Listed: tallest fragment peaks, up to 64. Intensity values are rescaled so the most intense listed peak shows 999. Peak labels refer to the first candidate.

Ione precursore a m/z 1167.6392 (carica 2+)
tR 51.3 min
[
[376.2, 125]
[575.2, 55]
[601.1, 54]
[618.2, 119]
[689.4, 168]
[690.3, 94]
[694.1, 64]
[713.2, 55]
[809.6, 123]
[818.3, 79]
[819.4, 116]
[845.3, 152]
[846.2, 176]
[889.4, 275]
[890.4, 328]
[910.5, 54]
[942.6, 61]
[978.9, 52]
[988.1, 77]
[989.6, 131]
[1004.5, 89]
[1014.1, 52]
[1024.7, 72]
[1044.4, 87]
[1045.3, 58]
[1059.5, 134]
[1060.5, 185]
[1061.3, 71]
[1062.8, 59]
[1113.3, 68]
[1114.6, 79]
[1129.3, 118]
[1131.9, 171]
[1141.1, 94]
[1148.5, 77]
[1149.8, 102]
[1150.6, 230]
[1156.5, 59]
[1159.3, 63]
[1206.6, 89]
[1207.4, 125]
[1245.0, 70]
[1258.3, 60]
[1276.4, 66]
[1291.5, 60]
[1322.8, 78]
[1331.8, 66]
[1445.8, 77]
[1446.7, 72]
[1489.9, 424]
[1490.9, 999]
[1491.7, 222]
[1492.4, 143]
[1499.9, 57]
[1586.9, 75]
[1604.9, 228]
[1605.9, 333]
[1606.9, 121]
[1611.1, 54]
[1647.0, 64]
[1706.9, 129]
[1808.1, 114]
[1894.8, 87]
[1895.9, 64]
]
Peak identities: 376.2 y1, 618.2 y3, 689.4 y4, 818.3 y5, 889.4 y6, 1059.5 y8, 1206.6 y9, 1489.9 y12, 1604.9 y13, 1004.5 y17^2+, 1060.5 y18^2+, 845.3 b8, 942.6 b9, 1445.8 b14, 690.3 y4 iso1, 1446.7 b14 iso1
Call: TILLSTTDPADFAVAEALEK[TMT6plex] (0.99)
Chemical formula: C102[13C]4H173N22[15N]O35; Calculated monoisotopic mass: 2333.2569 Da; Mass error: +3.0 ppm; Explained intensity: 29%; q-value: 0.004; Neutral mass: 2333.264 Da; Residues whose order the peaks leave open: T1-I2, L4-T7, A10-D11, A13-V14, L18-E19

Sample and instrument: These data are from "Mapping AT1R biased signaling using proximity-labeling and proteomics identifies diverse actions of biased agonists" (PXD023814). Derived from Homo sapiens. Sample details: material: cells (streptavidin-enriched proximity-labeled proteins); genotype: doxycycline-inducible AT1R-APEX overexpression; extract: biotin-streptavidin enrichment; method: TMT multiplexed labeling, Orbitrap. The protease used was trypsin. Note that fragmentation was by CID. Fragment tolerance: 0.5 m/z.